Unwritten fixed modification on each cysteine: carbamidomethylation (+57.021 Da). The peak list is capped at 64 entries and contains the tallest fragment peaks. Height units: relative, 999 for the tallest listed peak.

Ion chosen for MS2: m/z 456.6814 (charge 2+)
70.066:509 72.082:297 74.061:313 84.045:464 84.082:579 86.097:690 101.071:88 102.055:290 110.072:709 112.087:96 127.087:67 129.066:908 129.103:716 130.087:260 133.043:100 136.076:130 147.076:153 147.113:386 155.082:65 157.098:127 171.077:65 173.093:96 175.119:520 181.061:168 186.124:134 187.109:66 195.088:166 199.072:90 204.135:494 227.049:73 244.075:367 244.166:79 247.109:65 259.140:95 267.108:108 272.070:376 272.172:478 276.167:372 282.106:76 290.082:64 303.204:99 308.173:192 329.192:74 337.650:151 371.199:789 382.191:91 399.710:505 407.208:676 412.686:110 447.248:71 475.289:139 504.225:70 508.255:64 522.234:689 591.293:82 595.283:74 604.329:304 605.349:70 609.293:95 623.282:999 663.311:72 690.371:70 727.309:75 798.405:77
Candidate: ECTDMTR
Confidence in the match: very strong, 99%
Mods: only the fixed ones
Bonds covered: 5 of 6
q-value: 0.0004
Taxon: Mus musculus
Precursor neutral mass: 911.348 Da
Residues the ladder does not order: E1-C2
Fragment ions:
imm. T 74.061
imm. E-18 84.045
a1 102.055
imm. R-17 112.087
imm. C(cam) 133.043
y1 175.119
y2-17 259.140
b2-18 272.070
y2 276.167
b2 290.082
y3 407.208
y4-18 504.225
y4 522.234
y5 623.282
Probably co-isolated: LGHEATVGK/2 at m/z 456.25, with y1 147.113, y2 204.135, y3 303.204, b3 308.173, y5 475.289, b5 508.255, y6 604.329

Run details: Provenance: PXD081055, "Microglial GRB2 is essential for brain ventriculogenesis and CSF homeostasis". Sample organism: Mus musculus. The study asks how loss of the adaptor protein GRB2 in microglia affects brain development and cerebrospinal fluid homeostasis. Whole brains from control (Grb2 fl/fl) mice and hydrocephalic mice with microglia-specific Grb2 deletion (Cx3cr1-Cre Grb2 fl/fl) were compared by label-free proteomics. Recorded for this sample: material: whole brain; genotype: wild type (Grb2 fl/fl control). The proteins were cleaved with trypsin. Instrument: Q Exactive Plus; fragmentation: HCD.